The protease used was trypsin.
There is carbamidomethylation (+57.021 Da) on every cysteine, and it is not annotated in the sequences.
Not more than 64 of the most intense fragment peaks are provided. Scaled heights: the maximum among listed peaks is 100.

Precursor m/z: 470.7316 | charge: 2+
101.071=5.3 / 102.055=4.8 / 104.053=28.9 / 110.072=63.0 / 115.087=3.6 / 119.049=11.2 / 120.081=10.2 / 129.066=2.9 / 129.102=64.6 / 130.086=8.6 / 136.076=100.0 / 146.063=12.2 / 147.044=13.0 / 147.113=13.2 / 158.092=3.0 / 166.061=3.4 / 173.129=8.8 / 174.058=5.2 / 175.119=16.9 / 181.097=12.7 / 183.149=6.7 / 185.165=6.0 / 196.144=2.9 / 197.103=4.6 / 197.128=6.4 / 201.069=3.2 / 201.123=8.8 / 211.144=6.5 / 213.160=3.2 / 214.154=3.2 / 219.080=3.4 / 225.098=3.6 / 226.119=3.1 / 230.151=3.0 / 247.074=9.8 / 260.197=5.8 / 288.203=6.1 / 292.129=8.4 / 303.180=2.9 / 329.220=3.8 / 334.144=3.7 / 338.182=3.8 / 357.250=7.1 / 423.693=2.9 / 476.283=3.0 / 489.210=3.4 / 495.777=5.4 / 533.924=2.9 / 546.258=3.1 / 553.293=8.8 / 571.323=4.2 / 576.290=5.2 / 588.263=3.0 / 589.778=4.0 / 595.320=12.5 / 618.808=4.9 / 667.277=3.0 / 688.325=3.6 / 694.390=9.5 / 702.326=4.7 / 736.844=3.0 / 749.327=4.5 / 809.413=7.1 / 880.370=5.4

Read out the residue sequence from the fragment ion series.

The precursor appears at m/z 470.7316 with charge 2+; its neutral mass is 939.449 Da.

The y series goes from the C-terminus, and its starting value is water plus a proton (19.018):
y1 175.119: +156.101 = R
y2 338.182: +163.063 = Y
y? 595.320: +257.138 = a gap (could be E + K, or R + T, in either order)
y? 694.390: +99.070 = V
y? 809.413: +115.023 = D
Delta (MH+ - last y): 131.04 = M

These steps get as far as MDV[257.138 Da]YR, leaving the gaps open.

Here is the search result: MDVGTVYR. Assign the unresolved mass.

257.138 = GTV (calculated 257.138)
Whole peptide: calculated 939.448 Da, measured 939.449.

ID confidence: 99%
Fragment annotation:
  136.076 Imm-Y
  104.053 Imm-M
  175.119 y1
  595.320 y5
  247.074 b2
  694.390 y6
  809.413 y7
  338.182 y2
  219.080 a2
  158.092 y1-NH3